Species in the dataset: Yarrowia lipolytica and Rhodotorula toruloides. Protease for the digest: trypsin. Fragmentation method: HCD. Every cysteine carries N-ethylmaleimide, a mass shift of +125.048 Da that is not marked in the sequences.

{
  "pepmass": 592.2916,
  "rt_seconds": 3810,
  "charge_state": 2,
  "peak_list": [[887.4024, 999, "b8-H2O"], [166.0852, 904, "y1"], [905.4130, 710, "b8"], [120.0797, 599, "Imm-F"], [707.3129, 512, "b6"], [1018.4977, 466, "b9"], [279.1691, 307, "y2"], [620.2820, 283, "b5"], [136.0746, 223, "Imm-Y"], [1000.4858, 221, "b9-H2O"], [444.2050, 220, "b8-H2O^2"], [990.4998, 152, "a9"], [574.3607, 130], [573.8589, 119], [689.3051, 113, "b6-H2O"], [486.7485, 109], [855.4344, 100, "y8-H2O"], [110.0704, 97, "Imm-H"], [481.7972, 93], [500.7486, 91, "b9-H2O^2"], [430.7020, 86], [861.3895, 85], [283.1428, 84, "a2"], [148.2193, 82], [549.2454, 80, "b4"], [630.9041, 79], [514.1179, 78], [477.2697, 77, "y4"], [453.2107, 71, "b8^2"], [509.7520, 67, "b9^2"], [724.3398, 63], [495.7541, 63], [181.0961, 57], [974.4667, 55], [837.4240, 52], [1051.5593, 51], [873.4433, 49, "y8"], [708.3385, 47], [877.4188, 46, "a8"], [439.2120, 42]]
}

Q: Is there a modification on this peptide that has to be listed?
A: No modification to report.

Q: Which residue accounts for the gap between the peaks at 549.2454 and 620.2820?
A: The spacing comes out at 71.0366. That corresponds to alanine (A), residue mass 71.0371.

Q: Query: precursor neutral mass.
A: Taking the proton mass 1.00728 off the m/z and then multiplying by 2 gives 1182.569 Da.

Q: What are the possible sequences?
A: YFTHASPTLF [99%]

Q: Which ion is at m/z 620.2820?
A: m/z 620.2820 is identified as b5, representing the first 5 residues (YFTHA), charge 1+.

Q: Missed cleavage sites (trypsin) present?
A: It has none.